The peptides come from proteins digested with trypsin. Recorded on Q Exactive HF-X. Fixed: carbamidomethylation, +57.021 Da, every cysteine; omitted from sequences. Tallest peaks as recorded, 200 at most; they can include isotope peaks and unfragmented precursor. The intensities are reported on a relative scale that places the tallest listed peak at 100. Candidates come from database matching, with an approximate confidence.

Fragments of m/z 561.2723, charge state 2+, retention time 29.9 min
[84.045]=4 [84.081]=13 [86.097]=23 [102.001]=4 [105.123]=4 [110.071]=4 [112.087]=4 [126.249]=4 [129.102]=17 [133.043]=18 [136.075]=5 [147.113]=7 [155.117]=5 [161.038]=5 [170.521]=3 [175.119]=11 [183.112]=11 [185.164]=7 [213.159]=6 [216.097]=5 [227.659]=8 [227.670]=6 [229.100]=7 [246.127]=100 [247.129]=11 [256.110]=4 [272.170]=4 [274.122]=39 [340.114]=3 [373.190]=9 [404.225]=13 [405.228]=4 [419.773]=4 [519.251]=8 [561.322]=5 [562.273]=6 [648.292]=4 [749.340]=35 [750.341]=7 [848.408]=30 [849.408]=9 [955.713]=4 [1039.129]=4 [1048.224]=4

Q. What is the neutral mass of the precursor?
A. The m/z less the proton mass (1.00728), all multiplied by 2, is 1120.530 Da.

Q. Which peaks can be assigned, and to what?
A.
mz,ion
175.12,y(1) +R
404.23,y(3) +TQ
519.25,y(4) +D
648.29,y(5) +E
749.34,y(6) +T
848.41,y(7) +V
274.12,b(2) +CL
373.19,b(3) +V
256.11,b(2)-H2O
133.04,a(1)
246.13,a(2)
185.16,internal LV-CO
213.16,internal LV
84.05,E-H2O immonium
86.10,L/I immonium
112.09,R-NH3 immonium
247.13,a(2) isotope
405.23,y(3) isotope
750.34,y(6) isotope
849.41,y(7) isotope

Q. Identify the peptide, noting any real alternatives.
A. CLVTEDTQR
Probability correct: 0.90
Also possible: n/a

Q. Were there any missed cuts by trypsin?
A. The peptide contains none.

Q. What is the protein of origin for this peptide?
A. Lactadherin (Mfge8, P70490), residues 79 to 87.